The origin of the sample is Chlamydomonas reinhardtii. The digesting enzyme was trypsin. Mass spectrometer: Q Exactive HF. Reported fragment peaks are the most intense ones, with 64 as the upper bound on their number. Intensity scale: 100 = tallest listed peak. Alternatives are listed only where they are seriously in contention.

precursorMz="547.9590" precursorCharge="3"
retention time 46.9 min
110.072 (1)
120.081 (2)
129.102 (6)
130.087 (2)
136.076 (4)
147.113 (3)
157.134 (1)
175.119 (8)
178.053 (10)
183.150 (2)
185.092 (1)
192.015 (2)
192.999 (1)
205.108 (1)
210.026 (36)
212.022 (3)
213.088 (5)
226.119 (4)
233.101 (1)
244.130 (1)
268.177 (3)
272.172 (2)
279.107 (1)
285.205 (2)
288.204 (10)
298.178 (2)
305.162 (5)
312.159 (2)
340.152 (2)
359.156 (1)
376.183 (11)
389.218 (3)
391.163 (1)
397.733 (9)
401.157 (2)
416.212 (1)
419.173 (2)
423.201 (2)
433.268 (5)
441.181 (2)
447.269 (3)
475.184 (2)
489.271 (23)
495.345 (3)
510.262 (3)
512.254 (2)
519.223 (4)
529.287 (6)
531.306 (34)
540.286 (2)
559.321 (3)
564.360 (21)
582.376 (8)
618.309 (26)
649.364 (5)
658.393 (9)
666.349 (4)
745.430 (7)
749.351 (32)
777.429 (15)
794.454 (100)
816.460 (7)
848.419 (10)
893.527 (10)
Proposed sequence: KRPLSPDVMEIDNK [almost certain]
Error: -0.3 ppm
Explained intensity: 61%
Cleavages seen: 9 of 13
Order not fixed by the main ion series: K1-R2, P3-L4, P6-D7, D12-N13
Fragment matches: y1+ (147.11), y3+ (376.18), y4+ (489.27), y5+ (618.31), y6+ (749.35), y7+ (848.42), b2+ (285.21), b4+ (495.35), b5+ (582.38), b7+ (794.45), b7++ (397.73), b8+ (893.53), b8++ (447.27), y1-H2O+ (129.10), y1-NH3+ (130.09), y2-NH3+ (244.13), y3-NH3+ (359.16), b2-NH3+ (268.18), b5-H2O+ (564.36), b7-NH3+ (777.43), b7-NH3++ (389.22), int SP (185.09), int PD (213.09), int PLS (298.18), int PDV (312.16), int PLSPD (510.26)